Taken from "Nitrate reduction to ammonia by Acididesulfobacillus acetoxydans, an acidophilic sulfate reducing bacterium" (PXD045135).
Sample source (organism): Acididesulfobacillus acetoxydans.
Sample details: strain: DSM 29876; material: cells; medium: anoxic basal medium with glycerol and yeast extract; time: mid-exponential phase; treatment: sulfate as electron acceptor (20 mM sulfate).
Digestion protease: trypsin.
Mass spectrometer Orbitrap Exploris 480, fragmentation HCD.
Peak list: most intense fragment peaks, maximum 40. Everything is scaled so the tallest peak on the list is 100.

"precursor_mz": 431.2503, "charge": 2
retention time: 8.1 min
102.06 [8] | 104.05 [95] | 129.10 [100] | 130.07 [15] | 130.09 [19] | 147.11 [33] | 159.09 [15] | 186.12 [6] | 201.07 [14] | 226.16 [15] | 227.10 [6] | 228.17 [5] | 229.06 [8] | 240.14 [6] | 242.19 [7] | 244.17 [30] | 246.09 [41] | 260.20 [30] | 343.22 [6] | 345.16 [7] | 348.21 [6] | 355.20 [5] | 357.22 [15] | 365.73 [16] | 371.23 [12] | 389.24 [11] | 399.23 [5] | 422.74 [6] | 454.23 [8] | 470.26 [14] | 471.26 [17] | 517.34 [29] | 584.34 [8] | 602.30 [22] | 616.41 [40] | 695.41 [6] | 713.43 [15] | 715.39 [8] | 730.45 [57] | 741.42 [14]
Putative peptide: MNVKEIK
Match confidence: almost certain, 99%
Chemical formula: C37H68N10O11S; Monoisotopic mass: 860.4790 Da; Share of listed intensity explained: 77%; From protein: 1-deoxy-D-xylulose-5-phosphate synthase (DEACI_0480, A0A8S0X1R0); Protein's organism: Acididesulfobacillus acetoxydans; Order not shown by the fragments: none
What each peak is:
Imm-E 102.06
Imm-M 104.05
y1-H2O 129.10
y1-NH3 130.09
y1 147.11
int. VK 228.17
b2-NH3 229.06
y2-H2O 242.19
b2 246.09
y2 260.20
b3 345.16
y6-NH3²⁺ 357.22
y6²⁺ 365.73
y3-H2O 371.23
y3 389.24
parent-NH3²⁺ 422.74
int. NVKE 471.26
y4 517.34
b5 602.30
y5 616.41
y6-NH3 713.43
b6 715.39
y6 730.45